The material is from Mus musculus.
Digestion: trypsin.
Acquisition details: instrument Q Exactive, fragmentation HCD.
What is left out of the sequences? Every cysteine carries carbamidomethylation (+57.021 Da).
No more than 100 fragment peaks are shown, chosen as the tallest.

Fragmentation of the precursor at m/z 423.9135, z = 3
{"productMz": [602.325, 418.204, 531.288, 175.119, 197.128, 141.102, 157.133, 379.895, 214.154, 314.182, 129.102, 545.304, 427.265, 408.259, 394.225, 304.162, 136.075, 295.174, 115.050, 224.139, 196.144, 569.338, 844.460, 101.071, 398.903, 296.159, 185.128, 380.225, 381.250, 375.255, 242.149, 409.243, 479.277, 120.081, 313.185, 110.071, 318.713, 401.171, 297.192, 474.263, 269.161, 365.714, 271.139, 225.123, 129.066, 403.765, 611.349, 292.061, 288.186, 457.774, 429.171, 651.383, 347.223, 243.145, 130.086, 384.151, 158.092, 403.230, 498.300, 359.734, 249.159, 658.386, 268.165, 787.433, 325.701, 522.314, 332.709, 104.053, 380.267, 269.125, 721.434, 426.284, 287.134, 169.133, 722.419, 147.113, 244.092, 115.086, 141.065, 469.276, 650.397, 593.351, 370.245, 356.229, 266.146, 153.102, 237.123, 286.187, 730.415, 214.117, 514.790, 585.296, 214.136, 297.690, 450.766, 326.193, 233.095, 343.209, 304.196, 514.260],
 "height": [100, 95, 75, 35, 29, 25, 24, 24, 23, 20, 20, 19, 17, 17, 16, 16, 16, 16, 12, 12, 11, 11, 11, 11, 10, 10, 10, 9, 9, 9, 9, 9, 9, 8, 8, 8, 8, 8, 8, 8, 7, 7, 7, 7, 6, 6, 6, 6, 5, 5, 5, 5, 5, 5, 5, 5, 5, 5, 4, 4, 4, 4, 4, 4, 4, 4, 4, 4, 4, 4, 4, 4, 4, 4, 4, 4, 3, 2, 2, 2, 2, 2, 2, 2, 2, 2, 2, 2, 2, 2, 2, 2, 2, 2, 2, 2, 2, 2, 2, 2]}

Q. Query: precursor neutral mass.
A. Evaluating 3 × (m/z − 1.00728) gives 1268.719 Da.

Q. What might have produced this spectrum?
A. QLALK(+114.04)ALNER
Certainty: 99%

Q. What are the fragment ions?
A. 101.071: a(1), 157.133: internal LA-CO, 158.092: y(1)-NH3, 175.119: y(1), 185.128: internal LA, 214.154: a(2), 224.139: b(2)-H2O, 225.123: b(2)-NH3, 242.149: b(2), 244.092: internal NE, 266.146: y(4)^2, 286.187: internal K(+114.04)A-CO, 287.134: y(2)-NH3, 295.174: b(3)-H2O, 296.159: b(3)-NH3, 304.162: y(2), 313.185: b(3), 314.182: internal K(+114.04)A, 325.701: b(5)-H2O^2, 326.193: b(5)-NH3^2, 356.229: internal LK(+114.04), 401.171: y(3)-NH3, 408.259: b(4)-H2O, 409.243: b(4)-NH3, 418.204: y(3), 427.265: internal ALK(+114.04), 479.277: y(7)^2, 498.300: internal ALK(+114.04)A, 514.260: y(4)-NH3, 514.790: y(8)^2, 531.288: y(4), 585.296: y(5)-NH3, 602.325: y(5), 650.397: b(5)-H2O, 651.383: b(5)-NH3, 721.434: b(6)-H2O, 722.419: b(6)-NH3, 844.460: y(6)

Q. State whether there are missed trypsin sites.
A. Zero.

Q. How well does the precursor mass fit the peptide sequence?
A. With a calculated m/z of 423.9140, the error comes to -1.1 ppm.

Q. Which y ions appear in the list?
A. y1, y2, y3, y4, y5, y6, y7 and y8.

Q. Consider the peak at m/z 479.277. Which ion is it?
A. m/z 479.277 represents y(7)^2, namely the last 7 residues (LKALNER), charge 2+.